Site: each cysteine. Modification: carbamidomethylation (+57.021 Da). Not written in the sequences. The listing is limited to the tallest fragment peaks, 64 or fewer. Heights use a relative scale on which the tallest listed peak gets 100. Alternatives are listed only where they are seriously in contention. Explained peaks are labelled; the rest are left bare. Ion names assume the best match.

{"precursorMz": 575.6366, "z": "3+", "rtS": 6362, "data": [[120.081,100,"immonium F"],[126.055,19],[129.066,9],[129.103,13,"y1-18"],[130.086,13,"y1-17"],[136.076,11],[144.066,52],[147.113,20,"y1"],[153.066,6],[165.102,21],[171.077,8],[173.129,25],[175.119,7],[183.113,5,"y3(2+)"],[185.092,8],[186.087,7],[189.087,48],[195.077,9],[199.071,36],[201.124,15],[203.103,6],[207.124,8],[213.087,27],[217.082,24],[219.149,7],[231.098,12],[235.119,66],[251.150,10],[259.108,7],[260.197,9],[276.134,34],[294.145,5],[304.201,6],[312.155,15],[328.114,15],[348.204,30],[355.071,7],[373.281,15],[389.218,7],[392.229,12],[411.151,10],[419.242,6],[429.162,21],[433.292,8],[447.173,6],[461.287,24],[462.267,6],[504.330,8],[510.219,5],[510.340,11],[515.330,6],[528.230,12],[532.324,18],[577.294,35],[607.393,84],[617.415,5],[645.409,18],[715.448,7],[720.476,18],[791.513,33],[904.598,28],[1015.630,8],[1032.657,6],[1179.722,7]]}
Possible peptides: {"IPSIEPTFGAAFEAFK": "low, 60%"}
Measured neutral mass: 1723.888 Da
Another precursor seems to contribute: DTETVFQLALPHLIK, charge 3, m/z 575.66; its peaks: 217.082 is b2 | 260.197 is y2 | 373.281 is y3 | 447.173 is b4 | 510.340 is y4 | 607.393 is y5 | 720.476 is y6 | 791.513 is y7 | 904.598 is y8 | 1032.657 is y9 | 1179.722 is y10

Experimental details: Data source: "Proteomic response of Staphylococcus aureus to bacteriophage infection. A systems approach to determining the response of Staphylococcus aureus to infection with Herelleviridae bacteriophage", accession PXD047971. This one is from Staphylococcus aureus. The study asks how a phage-resistant clinical Staphylococcus aureus strain of sequence type 239 responds to infection with a Herelleviridae phage. Exponential cultures were either infected with phage vB_SauM-515A1 at MOI 10 or left uninfected for 30 min, in three biological replicates, and analysed by proteomics alongside transcriptomics. Cells were lysed with lysostaphin and deoxycholate, reduced with TCEP, alkylated with chloroacetamide, precipitated with chloroform-methanol, digested with trypsin and desalted on C18. Analysis was by nanoLC reversed-phase C18 on a Q Exactive HF-X with nano-ESI. Recorded for this sample: strain: SA191REV (sequence type 239); material: cells; medium: LB. Cleaved with trypsin.